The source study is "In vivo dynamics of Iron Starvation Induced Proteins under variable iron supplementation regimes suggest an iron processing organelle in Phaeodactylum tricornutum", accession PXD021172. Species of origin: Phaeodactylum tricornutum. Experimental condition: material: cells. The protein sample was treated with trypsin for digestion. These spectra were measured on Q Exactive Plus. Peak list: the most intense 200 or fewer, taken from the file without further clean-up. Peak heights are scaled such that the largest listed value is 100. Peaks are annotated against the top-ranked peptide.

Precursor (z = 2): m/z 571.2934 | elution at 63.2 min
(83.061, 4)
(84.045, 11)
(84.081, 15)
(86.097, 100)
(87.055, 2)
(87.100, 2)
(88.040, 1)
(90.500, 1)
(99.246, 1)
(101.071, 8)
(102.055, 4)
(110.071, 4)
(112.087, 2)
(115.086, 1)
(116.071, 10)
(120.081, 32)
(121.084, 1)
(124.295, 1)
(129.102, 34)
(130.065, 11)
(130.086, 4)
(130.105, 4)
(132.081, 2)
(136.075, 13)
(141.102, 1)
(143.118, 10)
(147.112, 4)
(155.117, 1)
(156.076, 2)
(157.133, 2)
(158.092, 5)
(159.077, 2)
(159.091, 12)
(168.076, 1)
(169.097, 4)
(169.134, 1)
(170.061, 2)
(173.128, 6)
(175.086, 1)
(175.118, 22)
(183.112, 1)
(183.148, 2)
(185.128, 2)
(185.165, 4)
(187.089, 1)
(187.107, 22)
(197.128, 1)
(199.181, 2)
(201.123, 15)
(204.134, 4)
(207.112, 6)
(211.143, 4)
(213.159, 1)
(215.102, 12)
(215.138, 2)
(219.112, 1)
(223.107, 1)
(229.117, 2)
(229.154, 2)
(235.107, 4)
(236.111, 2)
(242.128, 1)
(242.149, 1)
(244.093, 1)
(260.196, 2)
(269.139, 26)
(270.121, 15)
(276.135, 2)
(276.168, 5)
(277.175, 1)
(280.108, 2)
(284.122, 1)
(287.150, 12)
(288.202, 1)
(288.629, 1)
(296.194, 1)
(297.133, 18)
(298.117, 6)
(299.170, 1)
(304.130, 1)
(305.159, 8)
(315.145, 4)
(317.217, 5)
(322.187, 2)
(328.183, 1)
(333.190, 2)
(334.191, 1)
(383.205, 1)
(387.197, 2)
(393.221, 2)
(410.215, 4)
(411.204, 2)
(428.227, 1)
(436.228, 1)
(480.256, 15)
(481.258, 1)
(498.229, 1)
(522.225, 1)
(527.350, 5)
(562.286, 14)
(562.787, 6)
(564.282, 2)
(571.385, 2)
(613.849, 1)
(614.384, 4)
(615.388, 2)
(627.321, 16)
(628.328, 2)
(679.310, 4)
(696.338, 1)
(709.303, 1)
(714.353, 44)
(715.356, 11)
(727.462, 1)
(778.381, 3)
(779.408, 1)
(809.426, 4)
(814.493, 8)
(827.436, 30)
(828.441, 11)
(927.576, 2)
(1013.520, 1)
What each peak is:
m/z 175.118: y1
m/z 322.187: y2
m/z 393.221: y3
m/z 480.256: y4
m/z 627.321: y5
m/z 714.353: y6
m/z 827.436: y7
m/z 1013.520: y8
m/z 315.145: b2
m/z 428.227: b3
m/z 158.092: y1-NH3
m/z 305.159: y2-NH3
m/z 696.338: y6-H2O
m/z 809.426: y7-H2O
m/z 297.133: b2-H2O
m/z 298.117: b2-NH3
m/z 410.215: b3-H2O
m/z 411.204: b3-NH3
m/z 498.229: b4-NH3
m/z 101.071: a1
m/z 287.150: a2
m/z 562.286: prec-H2O(2+)
m/z 159.077: internal SA
m/z 173.128: internal LS-CO
m/z 183.112: internal LS-H2O
m/z 201.123: internal LS
m/z 207.112: internal SF-CO
m/z 219.112: internal AF
m/z 235.107: internal SF
m/z 84.045: immonium Q-NH3
m/z 86.097: immonium L/I
m/z 112.087: immonium R-NH3
m/z 120.081: immonium F
m/z 159.091: immonium W
m/z 87.100: immonium L/I iso1
m/z 121.084: immonium F iso1
m/z 236.111: internal SF iso1
m/z 481.258: y4 iso1
m/z 562.787: prec-H2O(2+) iso1
m/z 628.328: y5 iso1
m/z 715.356: y6 iso1
m/z 828.441: y7 iso1
Candidate: QWLSFSAFR, confident
Molecular formula: C55H76N14O13
Bond coverage: 8 of 8
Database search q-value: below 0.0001
Protein: Mechanosensitive ion channel MscS domain-containing protein (PTTT1_LOCUS54621, A0A8J9XAP1)
Residues: 288-296
Measured neutral mass: 1140.572 Da
Stretches of unproven order: none